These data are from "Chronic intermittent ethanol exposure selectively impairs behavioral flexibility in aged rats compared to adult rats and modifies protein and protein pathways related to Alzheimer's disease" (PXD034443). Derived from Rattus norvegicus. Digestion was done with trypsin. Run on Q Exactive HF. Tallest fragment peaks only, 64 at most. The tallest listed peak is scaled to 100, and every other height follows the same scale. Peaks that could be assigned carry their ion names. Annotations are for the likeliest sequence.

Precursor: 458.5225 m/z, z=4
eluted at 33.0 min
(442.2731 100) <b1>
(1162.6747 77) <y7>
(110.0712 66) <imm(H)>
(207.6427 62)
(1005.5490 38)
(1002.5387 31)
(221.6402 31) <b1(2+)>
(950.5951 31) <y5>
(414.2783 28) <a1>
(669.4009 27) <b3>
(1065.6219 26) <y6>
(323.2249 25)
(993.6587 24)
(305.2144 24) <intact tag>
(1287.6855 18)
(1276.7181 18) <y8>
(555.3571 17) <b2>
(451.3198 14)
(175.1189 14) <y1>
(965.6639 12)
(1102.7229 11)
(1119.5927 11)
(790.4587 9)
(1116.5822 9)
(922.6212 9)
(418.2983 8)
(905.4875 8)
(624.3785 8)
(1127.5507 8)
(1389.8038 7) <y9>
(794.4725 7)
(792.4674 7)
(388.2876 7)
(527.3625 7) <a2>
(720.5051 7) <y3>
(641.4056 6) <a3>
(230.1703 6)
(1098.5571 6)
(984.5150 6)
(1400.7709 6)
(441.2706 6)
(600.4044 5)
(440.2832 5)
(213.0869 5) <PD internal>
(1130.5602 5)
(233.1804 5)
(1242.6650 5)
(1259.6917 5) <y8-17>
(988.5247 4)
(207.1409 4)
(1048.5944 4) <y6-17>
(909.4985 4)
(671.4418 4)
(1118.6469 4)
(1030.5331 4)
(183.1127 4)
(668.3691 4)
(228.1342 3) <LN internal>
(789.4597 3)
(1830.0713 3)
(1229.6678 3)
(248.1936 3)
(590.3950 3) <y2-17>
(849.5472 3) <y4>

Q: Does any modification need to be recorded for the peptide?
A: Yes. What should be reported: a TMTpro tag on the N-terminus and a TMTpro tag on K9.

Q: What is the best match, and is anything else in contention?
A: [TMTpro]-HLNPDTELK[TMTpro]R [99%]